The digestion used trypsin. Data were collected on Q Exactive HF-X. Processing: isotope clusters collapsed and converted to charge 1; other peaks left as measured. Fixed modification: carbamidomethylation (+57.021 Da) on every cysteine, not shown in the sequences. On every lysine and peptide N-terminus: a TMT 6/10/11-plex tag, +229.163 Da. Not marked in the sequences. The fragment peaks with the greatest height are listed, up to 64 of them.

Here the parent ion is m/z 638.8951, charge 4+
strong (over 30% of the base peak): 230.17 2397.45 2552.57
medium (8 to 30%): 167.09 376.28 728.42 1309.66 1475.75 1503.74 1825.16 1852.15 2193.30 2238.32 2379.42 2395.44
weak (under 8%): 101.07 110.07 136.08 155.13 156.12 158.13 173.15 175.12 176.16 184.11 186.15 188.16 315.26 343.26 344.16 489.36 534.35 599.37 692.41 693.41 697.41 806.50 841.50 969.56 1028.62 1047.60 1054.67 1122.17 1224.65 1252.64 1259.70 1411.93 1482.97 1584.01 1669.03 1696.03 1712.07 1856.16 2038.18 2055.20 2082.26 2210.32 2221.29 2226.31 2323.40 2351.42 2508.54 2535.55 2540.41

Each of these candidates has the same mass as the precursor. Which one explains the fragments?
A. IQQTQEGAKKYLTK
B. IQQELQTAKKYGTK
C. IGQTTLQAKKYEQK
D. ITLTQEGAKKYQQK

B, which is IQQELQTAKKYGTK.

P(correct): 0.99
Fragment annotation:
101.07: imm Q
136.08: imm Y
230.17: cleaved tag
315.26: a1
343.26: b1
376.28: y1
534.35: y3
599.37: b3
697.41: y4
728.42: b4
841.50: b5
969.56: b6
1054.67: y5
1411.93: y6
1482.97: y7
1584.01: y8
1712.07: y9
1825.16: y10
1856.16: b10
2082.26: y12
2193.30: y13-NH3
2210.32: y13
2552.57: precursor